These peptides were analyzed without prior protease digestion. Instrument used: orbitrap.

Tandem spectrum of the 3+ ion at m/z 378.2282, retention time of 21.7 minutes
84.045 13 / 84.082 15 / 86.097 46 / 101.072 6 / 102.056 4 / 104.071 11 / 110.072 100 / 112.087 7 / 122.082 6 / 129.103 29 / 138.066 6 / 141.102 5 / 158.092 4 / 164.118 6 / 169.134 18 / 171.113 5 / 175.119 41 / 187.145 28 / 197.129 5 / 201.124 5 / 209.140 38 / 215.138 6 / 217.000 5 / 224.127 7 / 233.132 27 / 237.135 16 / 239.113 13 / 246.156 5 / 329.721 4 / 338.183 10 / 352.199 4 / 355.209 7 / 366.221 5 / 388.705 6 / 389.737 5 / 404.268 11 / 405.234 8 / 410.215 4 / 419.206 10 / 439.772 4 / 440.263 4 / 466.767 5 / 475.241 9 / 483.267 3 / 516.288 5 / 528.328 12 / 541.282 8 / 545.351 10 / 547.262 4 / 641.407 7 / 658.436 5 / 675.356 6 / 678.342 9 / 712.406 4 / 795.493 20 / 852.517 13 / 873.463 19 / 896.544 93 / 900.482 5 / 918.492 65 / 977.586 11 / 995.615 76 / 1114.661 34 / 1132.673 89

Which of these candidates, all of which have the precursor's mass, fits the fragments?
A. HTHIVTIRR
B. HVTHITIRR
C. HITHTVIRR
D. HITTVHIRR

Pick B, HVTHITIRR.

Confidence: 0.99
Peak labels: immonium L/I (86.10) | immonium H (110.07) | immonium R-NH3 (112.09) | y1-NH3 (158.09) | y1 (175.12) | internal IT-CO (187.15) | internal IT-H2O (197.13) | internal VT (201.12) | a2 (209.14) | internal IT (215.14) | b2 (237.14) | internal TH (239.11) | y5^2 (329.72) | b3 (338.18) | internal THI (352.20) | y6-NH3^2 (389.74) | y7-H2O^2 (439.77) | y7-NH3^2 (440.26) | b4 (475.24) | y4-NH3 (528.33) | y4 (545.35) | y5-NH3 (641.41) | y5 (658.44) | y6 (795.49) | y7 (896.54) | y8 (995.62) | prec (1132.67)